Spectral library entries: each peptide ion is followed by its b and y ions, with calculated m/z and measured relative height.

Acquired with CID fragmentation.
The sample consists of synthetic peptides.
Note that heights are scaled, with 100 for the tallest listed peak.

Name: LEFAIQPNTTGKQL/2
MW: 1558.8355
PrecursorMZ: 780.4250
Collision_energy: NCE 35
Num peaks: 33
243.134 5 b2
260.160 2 y2
381.211 1 y7^2+
388.255 2 y3
390.202 8 b3
429.738 1 y8^2+
445.277 8 y4
461.239 19 b4
493.767 1 y9^2+
546.325 16 y5
550.309 1 y10^2+
574.324 27 b5
585.828 1 y11^2+
647.372 15 y6
650.848 7 b12^2+
659.362 27 y12^2+
702.382 40 b6
714.878 20 b13^2+
723.883 5 y13^2+
761.415 2 y7
799.435 1 b7
858.468 100 y8
913.478 11 b8
986.527 29 y9
1014.525 5 b9
1099.611 15 y10
1115.573 8 b10
1170.648 10 y11
1172.595 3 b11
1300.690 15 b12
1317.716 5 y12
1428.748 1 b13
1446.759 1 y13

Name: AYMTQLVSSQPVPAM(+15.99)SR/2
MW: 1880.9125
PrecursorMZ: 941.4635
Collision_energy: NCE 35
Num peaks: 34
262.151 1 y2
366.148 1 b3
409.186 2 y3
451.232 1 y8^2+
467.196 1 b4
480.223 1 y4
494.748 1 y9^2+
538.264 1 y10^2+
577.276 100 y5
595.254 1 b5
644.340 1 y12^2+
676.345 2 y6
708.339 5 b6
708.369 5 y13^2+
758.893 2 y14^2+
773.397 62 y7
807.407 17 b7
824.413 1 y15^2+
894.439 7 b8
901.456 12 y8
981.471 5 b9
988.488 9 y9
1075.520 29 y10
1109.530 36 b10
1174.589 8 y11
1206.582 2 b11
1287.673 15 y12
1305.651 50 b12
1402.703 1 b13
1415.731 1 y13
1473.741 2 b14
1516.779 1 y14
1620.776 2 b15
1707.808 1 b16

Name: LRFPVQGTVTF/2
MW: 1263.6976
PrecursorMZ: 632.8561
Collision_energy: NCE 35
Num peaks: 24
267.134 29 y2
270.192 11 b2
307.195 1 b5^2+
366.202 2 y3
371.224 1 b6^2+
417.261 6 b3
450.259 4 b8^2+
467.250 1 y4
499.793 20 b9^2+
514.314 1 b4
524.271 6 y5
550.317 100 b10^2+
576.314 1 y10^2+
613.382 19 b5
652.330 10 y6
741.441 22 b6
751.398 1 y7
798.462 3 b7
848.451 5 y8
899.510 10 b8
995.520 18 y9
998.578 48 b9
1099.626 7 b10
1151.621 1 y10

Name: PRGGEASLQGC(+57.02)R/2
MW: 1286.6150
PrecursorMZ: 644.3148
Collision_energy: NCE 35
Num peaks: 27
254.161 22 b2
311.183 2 b3
328.162 1 b7^2+
335.150 3 y2
360.677 1 y6^2+
368.204 4 b4
392.171 14 y3
396.195 1 y7^2+
448.733 2 b9^2+
477.244 3 b10^2+
489.227 1 y9^2+
497.247 38 b5
520.230 13 y4
557.259 4 b11^2+
568.284 11 b6
595.788 16 y11^2+
633.314 11 y5
655.316 6 b7
720.346 21 y6
768.400 20 b8
791.383 60 y7
896.458 33 b9
920.425 5 y8
953.480 12 b10
977.447 13 y9
1034.468 100 y10
1113.511 6 b11

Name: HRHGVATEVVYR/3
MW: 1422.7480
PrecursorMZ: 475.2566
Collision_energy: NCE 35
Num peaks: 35
175.119 2 y1
216.117 1 b3^2+
219.129 1 y3^2+
244.627 2 b4^2+
268.663 1 y4^2+
294.162 13 b5^2+
294.167 13 b2
329.680 10 b6^2+
333.184 1 y5^2+
338.182 4 y2
380.204 4 b7^2+
383.708 2 y6^2+
419.227 1 y7^2+
431.226 2 b3
437.251 9 y3
444.725 15 b8^2+
468.761 100 y8^2+
488.248 2 b4
494.260 8 b9^2+
497.272 1 y9^2+
536.319 12 y4
543.794 3 b10^2+
565.801 5 y10^2+
587.316 3 b5
625.325 2 b11^2+
643.852 3 y11^2+
658.353 4 b6
665.362 8 y5
759.401 1 b7
766.409 6 y6
837.446 6 y7
888.443 1 b8
936.515 1 y8
987.512 1 b9
993.536 1 y9

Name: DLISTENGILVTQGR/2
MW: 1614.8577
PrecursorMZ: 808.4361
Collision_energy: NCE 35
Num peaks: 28
229.118 1 b2
232.140 1 y2
342.202 13 b3
360.199 7 y3
422.256 1 y8^2+
429.234 3 b4
461.247 100 y4
479.277 1 y9^2+
530.282 3 b5
560.315 37 y5
594.323 2 y11^2+
659.325 10 b6
673.399 59 y6
773.368 4 b7
786.483 27 y7
830.389 3 b8
843.505 12 y8
943.473 13 b9
957.548 9 y9
1056.557 10 b10
1086.590 7 y10
1155.626 27 b11
1187.638 5 y11
1256.673 4 b12
1274.670 9 y12
1384.732 5 b13
1387.754 1 y13
1441.753 1 b14

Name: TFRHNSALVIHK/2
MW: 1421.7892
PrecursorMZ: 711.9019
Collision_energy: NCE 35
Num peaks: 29
249.123 1 b2
284.172 12 y2
372.183 1 b6^2+
384.242 1 y7^2+
397.256 10 y3
405.224 5 b3
407.701 3 b7^2+
464.243 17 b8^2+
496.324 6 y4
509.793 1 y9^2+
513.778 46 b9^2+
542.283 2 b4
570.320 27 b10^2+
587.844 3 y10^2+
609.408 3 y5
638.849 67 b11^2+
656.326 4 b5
661.378 2 y11^2+
680.445 11 y6
743.358 2 b6
767.477 2 y7
814.395 5 b7
881.520 2 y8
927.480 12 b8
1018.579 7 y9
1026.548 42 b9
1139.632 100 b10
1174.680 1 y10
1276.691 8 b11

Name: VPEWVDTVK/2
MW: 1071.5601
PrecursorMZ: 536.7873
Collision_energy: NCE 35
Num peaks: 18
197.128 2 b2
246.181 1 y2
281.166 1 y5^2+
326.171 2 b3
347.229 5 y3
374.205 1 y6^2+
438.727 1 y7^2+
462.256 4 y4
487.253 100 y8^2+
512.250 2 b4
561.324 5 y5
611.319 1 b5
726.346 5 b6
747.404 11 y6
827.393 1 b7
876.446 14 y7
926.462 1 b8
973.499 6 y8

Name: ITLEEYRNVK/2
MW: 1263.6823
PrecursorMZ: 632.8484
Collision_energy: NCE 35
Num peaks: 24
215.139 11 b2
246.181 7 y2
328.223 3 b3
340.198 2 y5^2+
360.224 5 y3
404.719 4 y6^2+
453.240 2 b7^2+
457.266 9 b4
469.241 9 y7^2+
510.261 13 b8^2+
516.325 17 y4
525.783 100 y8^2+
559.796 15 b9^2+
576.306 53 y9^2+
586.308 6 b5
679.389 36 y5
749.372 1 b6
808.431 51 y6
905.473 18 b7
937.474 44 y7
1019.516 24 b8
1050.558 49 y8
1118.584 57 b9
1151.605 7 y9